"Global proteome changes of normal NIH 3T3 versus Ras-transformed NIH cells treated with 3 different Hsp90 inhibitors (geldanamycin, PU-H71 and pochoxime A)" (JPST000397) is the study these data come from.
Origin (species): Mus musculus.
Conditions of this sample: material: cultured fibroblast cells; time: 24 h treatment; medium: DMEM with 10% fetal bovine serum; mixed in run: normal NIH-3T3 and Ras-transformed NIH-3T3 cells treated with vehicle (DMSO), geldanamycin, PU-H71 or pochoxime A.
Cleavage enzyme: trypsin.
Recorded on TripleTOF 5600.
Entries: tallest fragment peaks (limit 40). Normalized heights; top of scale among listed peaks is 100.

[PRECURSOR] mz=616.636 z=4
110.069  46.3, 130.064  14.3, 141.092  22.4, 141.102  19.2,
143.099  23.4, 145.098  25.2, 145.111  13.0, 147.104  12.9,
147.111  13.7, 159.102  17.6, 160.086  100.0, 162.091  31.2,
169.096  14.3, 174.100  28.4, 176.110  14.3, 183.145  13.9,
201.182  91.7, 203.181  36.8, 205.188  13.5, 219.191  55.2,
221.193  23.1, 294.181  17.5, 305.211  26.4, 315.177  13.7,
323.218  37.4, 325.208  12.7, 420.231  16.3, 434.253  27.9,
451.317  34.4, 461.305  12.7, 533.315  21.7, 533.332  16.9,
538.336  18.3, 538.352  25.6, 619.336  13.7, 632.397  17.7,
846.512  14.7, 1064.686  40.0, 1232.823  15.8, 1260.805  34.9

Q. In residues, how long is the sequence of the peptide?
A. Its length is 15 residues.

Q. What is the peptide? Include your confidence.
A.
* (+304.21)-EVVK(+304.21)PVPITSPAVSK(+304.21), probability 99%

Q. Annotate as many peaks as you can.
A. 451.317 (y1+); 538.352 (y2+); 434.253 (b1+); 533.315 (b2+); 632.397 (b3+); 1064.686 (b4+); 1260.805 (b6+); 305.211 (cleaved tag)